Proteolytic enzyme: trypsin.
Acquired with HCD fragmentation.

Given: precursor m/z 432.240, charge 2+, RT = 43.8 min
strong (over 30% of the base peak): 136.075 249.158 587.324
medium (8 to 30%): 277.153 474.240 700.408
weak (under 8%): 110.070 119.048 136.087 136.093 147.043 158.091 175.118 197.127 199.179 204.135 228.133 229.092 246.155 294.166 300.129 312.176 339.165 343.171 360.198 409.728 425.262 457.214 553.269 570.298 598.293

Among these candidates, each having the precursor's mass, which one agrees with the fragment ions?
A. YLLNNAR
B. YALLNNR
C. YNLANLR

Chosen: A (YLLNNAR). b and y ions that find a matching peak: 8 for A, 2 for B and 2 for C.

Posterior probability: 98%
Fragment matches:
136.075 imm Y
158.091 y1-NH3
175.118 y1
228.133 internal-LN
229.092 internal-NN
246.155 y2
249.158 a2
277.153 b2
294.166 y5++
300.129 internal-NNA
343.171 y3-NH3
360.198 y3
457.214 y4-NH3
474.240 y4
570.298 y5-NH3
587.324 y5
700.408 y6